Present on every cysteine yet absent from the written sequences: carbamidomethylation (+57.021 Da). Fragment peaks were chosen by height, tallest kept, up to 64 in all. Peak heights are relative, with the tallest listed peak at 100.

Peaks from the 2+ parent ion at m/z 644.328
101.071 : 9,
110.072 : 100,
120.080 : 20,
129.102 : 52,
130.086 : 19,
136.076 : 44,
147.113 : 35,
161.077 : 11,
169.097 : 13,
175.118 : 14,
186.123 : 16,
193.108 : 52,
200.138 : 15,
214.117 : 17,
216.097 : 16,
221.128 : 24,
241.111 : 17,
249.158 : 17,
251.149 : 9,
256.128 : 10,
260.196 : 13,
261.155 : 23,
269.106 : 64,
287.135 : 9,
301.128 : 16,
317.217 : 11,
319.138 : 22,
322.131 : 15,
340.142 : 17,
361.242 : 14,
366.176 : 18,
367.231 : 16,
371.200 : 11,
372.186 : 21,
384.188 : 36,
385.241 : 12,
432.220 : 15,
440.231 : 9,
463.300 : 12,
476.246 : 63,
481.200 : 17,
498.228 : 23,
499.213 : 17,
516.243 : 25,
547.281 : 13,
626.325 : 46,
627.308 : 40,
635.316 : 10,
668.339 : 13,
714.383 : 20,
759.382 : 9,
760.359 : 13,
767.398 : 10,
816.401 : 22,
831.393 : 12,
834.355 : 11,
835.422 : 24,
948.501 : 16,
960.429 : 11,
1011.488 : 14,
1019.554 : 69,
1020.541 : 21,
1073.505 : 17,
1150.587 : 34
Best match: HMAIFENQGLK 0.99
Order not shown by the fragments: F5-Q8
Explained peaks: 101.071 = imm. Q; 110.072 = imm. H; 120.080 = imm. F; 129.102 = y1-H2O; 130.086 = y1-NH3; 147.113 = y1; 241.111 = a2; 260.196 = y2; 269.106 = b2; 317.217 = y3; 322.131 = b3-H2O; 340.142 = b3; 635.316 = precursor-H2O²⁺; 835.422 = y7; 1019.554 = y9; 1150.587 = y10

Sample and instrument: Protein digestion was performed with trypsin. For these spectra the fragmentation method was HCD.